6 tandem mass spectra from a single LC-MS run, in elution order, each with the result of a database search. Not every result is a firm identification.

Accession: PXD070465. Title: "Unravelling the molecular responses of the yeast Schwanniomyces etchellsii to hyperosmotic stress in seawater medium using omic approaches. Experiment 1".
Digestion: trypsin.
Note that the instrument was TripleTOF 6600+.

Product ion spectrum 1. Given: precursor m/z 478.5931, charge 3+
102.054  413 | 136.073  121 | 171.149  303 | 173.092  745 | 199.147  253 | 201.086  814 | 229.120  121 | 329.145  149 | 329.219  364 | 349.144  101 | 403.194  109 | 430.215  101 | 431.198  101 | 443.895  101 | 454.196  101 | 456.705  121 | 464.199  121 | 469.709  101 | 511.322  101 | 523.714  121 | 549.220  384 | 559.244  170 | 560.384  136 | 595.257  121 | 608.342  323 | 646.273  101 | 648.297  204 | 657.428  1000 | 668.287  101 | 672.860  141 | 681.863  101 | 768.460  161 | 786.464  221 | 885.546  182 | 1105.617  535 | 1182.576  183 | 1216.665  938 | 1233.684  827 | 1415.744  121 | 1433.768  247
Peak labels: 560.384 is y5 | 657.428 is y6 +P | 329.219 is y6(2+) | 786.464 is y7 +E | 885.546 is y8 +V | 1105.617 is y10 +GY | 1233.684 is y11 +Q | 681.863 is y12(2+) +E | 201.086 is b2 +AE | 329.145 is b3 +Q | 549.220 is b5 +GY | 648.297 is b6 +V | 768.460 is y7-H2O | 1216.665 is y11-NH3 | 608.342 is y11-H2O(2+) | 672.860 is y12-H2O(2+) | 173.092 is a2 | 1433.768 is prec | 511.322 is int(PSVVK) | 102.054 is imm(E) | 136.073 is imm(Y)
Likeliest peptide: AEQGYVEPSVVKK
Est. probability: 99%
PTMs: none | Mass error: +0.9 ppm | Matched intensity: 76% | Bond coverage: 7 of 12

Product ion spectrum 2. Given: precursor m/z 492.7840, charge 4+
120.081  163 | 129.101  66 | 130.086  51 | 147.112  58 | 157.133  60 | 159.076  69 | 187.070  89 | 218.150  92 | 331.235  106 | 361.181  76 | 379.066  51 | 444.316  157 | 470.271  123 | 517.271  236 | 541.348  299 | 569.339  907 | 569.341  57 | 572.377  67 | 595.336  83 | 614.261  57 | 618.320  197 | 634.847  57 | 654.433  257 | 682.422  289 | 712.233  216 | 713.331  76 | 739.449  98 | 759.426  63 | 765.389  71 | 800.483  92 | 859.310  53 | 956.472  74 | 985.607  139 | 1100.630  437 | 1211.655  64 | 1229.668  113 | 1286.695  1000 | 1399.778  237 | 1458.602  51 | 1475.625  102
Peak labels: 147.112 is y1 +K | 218.150 is y2 +A | 331.235 is y3 +I | 444.316 is y4 +I | 572.377 is y5 +Q | 800.483 is y7 +DI | 985.607 is y9 +GK | 1100.630 is y10 +D | 1229.668 is y11 +E | 1286.695 is y12 +G | 1399.778 is y13 +L | 595.336 is y16(3+) +REV | 470.271 is b4 | 569.341 is b5 +V | 682.422 is b6 +L | 739.449 is b7 +G | 129.101 is y1-H2O | 130.086 is y1-NH3 | 1211.655 is y11-H2O | 634.847 is y12-H2O(2+) | 157.133 is a2 | 541.348 is a5 | 654.433 is a6 | 159.076 is int(GE-CO) | 187.070 is int(GE)
Likeliest peptide: AIREVLGEDGKDIQIIAK
Est. probability: 99%
PTMs: none | Mass error: +0.9 ppm | Matched intensity: 63% | Bond coverage: 13 of 17

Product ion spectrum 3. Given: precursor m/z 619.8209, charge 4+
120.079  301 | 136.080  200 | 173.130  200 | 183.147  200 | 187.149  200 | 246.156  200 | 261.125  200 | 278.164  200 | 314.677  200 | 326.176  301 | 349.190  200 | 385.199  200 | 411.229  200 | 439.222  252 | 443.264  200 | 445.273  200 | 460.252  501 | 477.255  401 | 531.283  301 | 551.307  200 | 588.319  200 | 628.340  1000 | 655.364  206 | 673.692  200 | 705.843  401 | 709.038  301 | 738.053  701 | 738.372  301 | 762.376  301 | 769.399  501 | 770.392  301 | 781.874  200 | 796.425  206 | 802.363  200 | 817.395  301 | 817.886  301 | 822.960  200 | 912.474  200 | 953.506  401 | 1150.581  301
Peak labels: 460.252 is y4 | 531.283 is y5 +A | 628.340 is y6 +P | 314.677 is y6(2+) | 953.506 is y9 +PLD | 477.255 is y9(2+) | 705.843 is b12(2+) | 762.376 is b13(2+) +L
Likeliest peptide: EGGKDIHWQVPYLPLDPADIGR
Est. probability: 90%
PTMs: none | Mass error: -0.1 ppm | Matched intensity: 30% | Bond coverage: 5 of 21

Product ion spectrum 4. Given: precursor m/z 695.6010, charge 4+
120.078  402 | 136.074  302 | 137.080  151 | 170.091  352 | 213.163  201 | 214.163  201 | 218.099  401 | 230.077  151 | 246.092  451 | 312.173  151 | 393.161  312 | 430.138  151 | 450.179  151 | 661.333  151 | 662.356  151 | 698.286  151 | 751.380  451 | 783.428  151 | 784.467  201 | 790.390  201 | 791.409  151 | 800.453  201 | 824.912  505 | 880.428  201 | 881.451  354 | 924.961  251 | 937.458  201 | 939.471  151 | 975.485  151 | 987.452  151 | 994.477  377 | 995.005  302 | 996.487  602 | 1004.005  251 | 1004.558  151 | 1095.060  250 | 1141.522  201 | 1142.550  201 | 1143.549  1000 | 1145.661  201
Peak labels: 751.380 is y14(2+) | 824.912 is y15(2+) +F | 881.451 is y16(2+) +L | 924.961 is y17(2+) +S | 975.485 is y18(2+) +T | 1004.005 is y19(2+) +G | 213.163 is b2 +VL | 995.005 is y19-H2O(2+) | 1095.060 is y21-H2O(2+)
Likeliest peptide: VLDNMSIGTSLFDEDGAKNVENLVAK
Est. probability: 90%
PTMs: none | Mass error: +0.1 ppm | Matched intensity: 25% | Bond coverage: 7 of 25

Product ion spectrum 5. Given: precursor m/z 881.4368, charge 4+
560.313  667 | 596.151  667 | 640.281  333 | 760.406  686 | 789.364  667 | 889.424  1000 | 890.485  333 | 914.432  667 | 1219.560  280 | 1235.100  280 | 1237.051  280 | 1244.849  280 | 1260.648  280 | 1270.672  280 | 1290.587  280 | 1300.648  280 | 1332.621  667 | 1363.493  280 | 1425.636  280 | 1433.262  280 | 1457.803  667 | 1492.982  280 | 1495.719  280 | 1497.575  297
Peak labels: 560.313 is y5 | 760.406 is y7 +AE | 889.424 is y8 +E | 1332.621 is y12 | 1495.719 is y13 +Y | 914.432 is b7 | 1300.648 is b11
Likeliest peptide: VKEWDQQLVSSGDEILSLYNDTIEAEGLQSR
Est. probability: 60%

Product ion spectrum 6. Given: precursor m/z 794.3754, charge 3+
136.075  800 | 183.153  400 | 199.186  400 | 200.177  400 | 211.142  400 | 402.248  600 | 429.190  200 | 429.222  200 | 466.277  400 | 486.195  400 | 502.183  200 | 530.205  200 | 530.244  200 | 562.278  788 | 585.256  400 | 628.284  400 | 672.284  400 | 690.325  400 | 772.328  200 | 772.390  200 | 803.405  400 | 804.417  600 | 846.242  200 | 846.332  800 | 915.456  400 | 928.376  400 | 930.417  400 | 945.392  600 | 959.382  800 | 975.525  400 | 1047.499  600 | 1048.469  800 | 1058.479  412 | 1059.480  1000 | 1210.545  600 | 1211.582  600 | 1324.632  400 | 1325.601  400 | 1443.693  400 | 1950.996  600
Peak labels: 402.248 is y4 | 562.278 is y5 +C(+57.02) | 690.325 is y6 +Q | 803.405 is y7 +I | 1047.499 is y9 +DE | 1210.545 is y10 +Y | 846.332 is b7 | 945.392 is b8 +V | 1058.479 is b9 +L | 928.376 is b8-NH3 | 136.075 is imm(Y)
Likeliest peptide: LC(+57.02)DENDVVLIYDEIQC(+57.02)GLGR
Est. probability: 90%
PTMs: carbamidomethylation on C2 and carbamidomethylation on C16 | Mass error: +0.2 ppm | Matched intensity: 35% | Bond coverage: 9 of 19